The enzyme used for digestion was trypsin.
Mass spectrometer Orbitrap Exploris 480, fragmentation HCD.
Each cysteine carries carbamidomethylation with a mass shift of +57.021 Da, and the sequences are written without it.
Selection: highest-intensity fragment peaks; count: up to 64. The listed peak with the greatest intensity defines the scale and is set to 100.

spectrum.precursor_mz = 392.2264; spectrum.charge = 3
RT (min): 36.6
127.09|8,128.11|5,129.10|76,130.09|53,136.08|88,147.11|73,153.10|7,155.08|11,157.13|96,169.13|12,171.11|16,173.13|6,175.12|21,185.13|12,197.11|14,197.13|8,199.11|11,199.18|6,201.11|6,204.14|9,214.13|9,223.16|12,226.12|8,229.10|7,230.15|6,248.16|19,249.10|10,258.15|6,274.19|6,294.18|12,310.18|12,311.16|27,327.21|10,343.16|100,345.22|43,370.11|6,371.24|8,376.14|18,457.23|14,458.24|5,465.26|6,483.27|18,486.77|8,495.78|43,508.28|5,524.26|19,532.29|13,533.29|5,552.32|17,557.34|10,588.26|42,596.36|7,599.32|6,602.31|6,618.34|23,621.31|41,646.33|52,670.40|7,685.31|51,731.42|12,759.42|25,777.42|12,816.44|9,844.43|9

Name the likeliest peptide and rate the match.
ALGRPATYPTK
Reliability: 0.99
Other candidates: -

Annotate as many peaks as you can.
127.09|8 [n/a],128.11|5 [n/a],129.10|76 [y1-H2O],130.09|53 [y1-NH3],136.08|88 [Imm-Y],147.11|73 [y1],153.10|7 [n/a],155.08|11 [n/a],157.13|96 [a2],169.13|12 [n/a],171.11|16 [n/a],173.13|6 [n/a],175.12|21 [n/a],185.13|12 [b2],197.11|14 [n/a],197.13|8 [n/a],199.11|11 [n/a],199.18|6 [n/a],201.11|6 [n/a],204.14|9 [n/a],214.13|9 [n/a],223.16|12 [n/a],226.12|8 [n/a],229.10|7 [n/a],230.15|6 [y2-H2O],248.16|19 [y2],249.10|10 [n/a],258.15|6 [n/a],274.19|6 [n/a],294.18|12 [n/a],310.18|12 [n/a],311.16|27 [n/a],327.21|10 [y3-H2O],343.16|100 [n/a],345.22|43 [y3],370.11|6 [n/a],371.24|8 [n/a],376.14|18 [n/a],457.23|14 [n/a],458.24|5 [n/a],465.26|6 [n/a],483.27|18 [n/a],486.77|8 [y9-H2O++],495.78|43 [y9++],508.28|5 [y4],524.26|19 [n/a],532.29|13 [n/a],533.29|5 [n/a],552.32|17 [y10++],557.34|10 [n/a],588.26|42 [n/a],596.36|7 [n/a],599.32|6 [n/a],602.31|6 [n/a],618.34|23 [n/a],621.31|41 [n/a],646.33|52 [n/a],670.40|7 [n/a],685.31|51 [n/a],731.42|12 [n/a],759.42|25 [n/a],777.42|12 [y7],816.44|9 [n/a],844.43|9 [n/a]